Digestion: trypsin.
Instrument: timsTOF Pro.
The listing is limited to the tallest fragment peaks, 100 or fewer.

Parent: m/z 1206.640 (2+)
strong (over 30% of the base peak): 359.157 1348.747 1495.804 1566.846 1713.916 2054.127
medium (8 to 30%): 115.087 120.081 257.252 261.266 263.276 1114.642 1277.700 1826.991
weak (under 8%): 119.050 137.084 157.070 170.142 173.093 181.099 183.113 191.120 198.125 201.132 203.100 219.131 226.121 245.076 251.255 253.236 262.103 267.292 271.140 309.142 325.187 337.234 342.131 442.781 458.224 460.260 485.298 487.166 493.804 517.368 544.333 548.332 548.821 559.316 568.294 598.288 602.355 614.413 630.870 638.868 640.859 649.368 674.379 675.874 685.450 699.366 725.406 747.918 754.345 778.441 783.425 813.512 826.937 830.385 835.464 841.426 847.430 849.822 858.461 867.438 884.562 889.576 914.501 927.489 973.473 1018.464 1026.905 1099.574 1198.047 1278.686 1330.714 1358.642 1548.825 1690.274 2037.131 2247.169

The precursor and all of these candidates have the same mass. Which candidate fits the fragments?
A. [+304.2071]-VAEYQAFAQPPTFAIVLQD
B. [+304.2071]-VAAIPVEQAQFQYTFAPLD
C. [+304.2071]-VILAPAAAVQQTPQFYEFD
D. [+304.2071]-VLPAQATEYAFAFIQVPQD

Which one? D, [+304.2071]-VLPAQATEYAFAFIQVPQD. Matches (b and y ions) = 1 for A, 0 for B, 1 for C and 17 for D.

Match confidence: 0.99
Fragment annotation:
* 120.081 = Imm-F
* 173.093 = int(AT)
* 245.076 = y2-NH3
* 262.103 = y2
* 271.140 = int(AQA)
* 325.187 = int(QVP)
* 342.131 = y3-NH3
* 359.157 = y3
* 458.224 = y4
* 517.368 = b2
* 614.413 = b3
* 685.450 = b4
* 699.366 = y6
* 813.512 = b5
* 884.562 = b6
* 1114.642 = b8
* 1277.700 = b9
* 1330.714 = b10-H2O
* 1348.747 = b10
* 1495.804 = b11
* 1548.825 = b12-H2O
* 1566.846 = b12
* 1713.916 = b13
* 1826.991 = b14
* 2037.131 = b16-NH3
* 2054.127 = b16